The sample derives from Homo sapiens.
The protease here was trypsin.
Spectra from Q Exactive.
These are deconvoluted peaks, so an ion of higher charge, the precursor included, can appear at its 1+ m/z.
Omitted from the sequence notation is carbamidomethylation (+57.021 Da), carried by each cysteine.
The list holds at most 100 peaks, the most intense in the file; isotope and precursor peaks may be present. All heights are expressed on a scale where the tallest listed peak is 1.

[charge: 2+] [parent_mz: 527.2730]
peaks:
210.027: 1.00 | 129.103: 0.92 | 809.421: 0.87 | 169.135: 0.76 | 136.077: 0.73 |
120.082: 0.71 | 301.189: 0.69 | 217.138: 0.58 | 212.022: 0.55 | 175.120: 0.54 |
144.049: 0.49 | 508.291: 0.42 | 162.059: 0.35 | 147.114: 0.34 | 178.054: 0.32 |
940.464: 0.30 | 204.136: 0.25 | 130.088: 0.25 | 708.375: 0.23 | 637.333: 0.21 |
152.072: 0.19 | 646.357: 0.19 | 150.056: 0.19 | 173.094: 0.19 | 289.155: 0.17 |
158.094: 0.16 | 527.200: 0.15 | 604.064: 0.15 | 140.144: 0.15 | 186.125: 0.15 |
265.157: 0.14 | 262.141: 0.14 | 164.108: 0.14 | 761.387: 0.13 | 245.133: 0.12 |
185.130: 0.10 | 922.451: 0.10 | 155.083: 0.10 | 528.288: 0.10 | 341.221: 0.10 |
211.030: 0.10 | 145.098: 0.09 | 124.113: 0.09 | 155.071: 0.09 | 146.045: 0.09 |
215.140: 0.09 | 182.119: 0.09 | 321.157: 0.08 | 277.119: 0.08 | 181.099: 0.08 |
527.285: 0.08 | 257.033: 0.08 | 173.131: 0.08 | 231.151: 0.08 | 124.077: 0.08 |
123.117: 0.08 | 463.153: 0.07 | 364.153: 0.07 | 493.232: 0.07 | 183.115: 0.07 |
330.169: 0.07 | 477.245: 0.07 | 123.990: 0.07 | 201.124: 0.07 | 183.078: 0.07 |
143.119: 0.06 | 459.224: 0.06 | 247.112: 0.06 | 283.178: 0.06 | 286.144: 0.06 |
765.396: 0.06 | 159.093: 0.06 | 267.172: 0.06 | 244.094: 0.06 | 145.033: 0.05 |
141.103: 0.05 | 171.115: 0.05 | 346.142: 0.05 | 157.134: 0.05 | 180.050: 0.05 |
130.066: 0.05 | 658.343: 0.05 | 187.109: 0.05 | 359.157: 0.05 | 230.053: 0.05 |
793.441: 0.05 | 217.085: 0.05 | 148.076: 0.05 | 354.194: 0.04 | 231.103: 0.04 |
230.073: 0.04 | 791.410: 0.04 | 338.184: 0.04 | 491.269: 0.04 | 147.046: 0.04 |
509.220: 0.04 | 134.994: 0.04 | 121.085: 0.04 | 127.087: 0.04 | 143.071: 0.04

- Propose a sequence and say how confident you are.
  IMTAEGLYR
Reliability: high

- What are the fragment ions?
  Y immonium 136.077
y_1-NH3 158.094
y_1 175.120
a_2 217.138
b_2 245.133
y_2-NH3 321.157
y_2 338.184
internal-TAEG 359.157
y_4-NH3 491.269
y_4 508.291
y_5 637.333
y_6 708.375
y_7-H2O 791.410
y_7 809.421
y_8-H2O 922.451
y_8 940.464

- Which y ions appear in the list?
  y1, y2, y4, y5, y6, y7 and y8.

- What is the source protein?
  Proto-oncogene vav (VAV1, P15498), residues 720 to 728.

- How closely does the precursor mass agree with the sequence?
  A theoretical m/z of 527.2735 puts the error at -1.0 ppm.